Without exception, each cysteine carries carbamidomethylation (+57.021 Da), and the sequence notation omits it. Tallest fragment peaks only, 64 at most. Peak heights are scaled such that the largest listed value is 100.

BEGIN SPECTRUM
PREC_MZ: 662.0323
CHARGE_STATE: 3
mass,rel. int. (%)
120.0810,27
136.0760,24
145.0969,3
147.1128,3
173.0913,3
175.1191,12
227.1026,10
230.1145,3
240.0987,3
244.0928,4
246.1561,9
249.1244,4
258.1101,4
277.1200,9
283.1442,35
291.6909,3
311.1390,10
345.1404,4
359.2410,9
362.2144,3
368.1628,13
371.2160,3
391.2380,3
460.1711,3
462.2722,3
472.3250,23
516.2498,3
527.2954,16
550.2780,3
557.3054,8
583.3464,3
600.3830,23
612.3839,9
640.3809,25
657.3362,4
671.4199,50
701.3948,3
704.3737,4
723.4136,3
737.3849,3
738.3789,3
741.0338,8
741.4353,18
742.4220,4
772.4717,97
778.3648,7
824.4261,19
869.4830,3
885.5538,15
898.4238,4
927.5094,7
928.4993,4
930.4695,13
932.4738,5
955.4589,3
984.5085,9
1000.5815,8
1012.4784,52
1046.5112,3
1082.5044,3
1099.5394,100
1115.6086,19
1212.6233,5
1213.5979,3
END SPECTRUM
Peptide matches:
- LREQLTQDDITAQLLAR [very high, 99%]
Formula: C84H146N26O29; Theoretical neutral mass: 1983.0749 Da; Matched intensity: 60%; Bond coverage: 13 of 16; Measured neutral mass: 1983.075 Da; Stretches of unproven order: L1-Q4
Explained peaks:
| m/z | ion |
|---|---|
| 1099.54 | b9 |
| 772.47 | y7 |
| 671.42 | y6 |
| 640.38 | b5 |
| 600.38 | y5 |
| 472.33 | y4 |
| 1115.61 | y10 |
| 527.30 | b4 |
| 885.55 | y8 |
| 175.12 | y1 |
| 612.38 | a5 |
| 984.51 | b8 |
| 359.24 | y3 |
| 246.16 | y2 |
| 1000.58 | y9 |
| 1212.62 | b10 |
| 657.34 | b11++ |
| 345.14 | internal-TQD |
| 244.09 | internal-QD |
| 258.11 | internal-EQ |
| 723.41 | b6-H2O |
| 869.48 | b7 |
| 460.17 | internal-TQDD |
| 371.22 | b6++ |
| 240.10 | internal-EQ-H2O |
| 550.28 | b9++ |
| 230.11 | internal-TQ |
| 362.21 | b6-H2O++ |
| 145.10 | internal-TA-CO |
| 1082.50 | b9-NH3 |
| 173.09 | internal-TA |

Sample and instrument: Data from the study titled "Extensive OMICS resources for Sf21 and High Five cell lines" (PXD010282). Species in the dataset: Spodoptera frugiperda and Trichoplusia ni. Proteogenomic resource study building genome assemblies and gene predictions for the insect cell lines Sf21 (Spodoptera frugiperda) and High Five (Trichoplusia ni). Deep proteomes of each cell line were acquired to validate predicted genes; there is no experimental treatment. Sample details: strain: High Five; material: cells; extract: tryptic peptides, high pH reversed-phase prefractionated; method: MaxQuant Andromeda peak list, HCD FTMS. Cleaved with trypsin. Processing: isotope clusters collapsed and converted to charge 1; other peaks left as measured.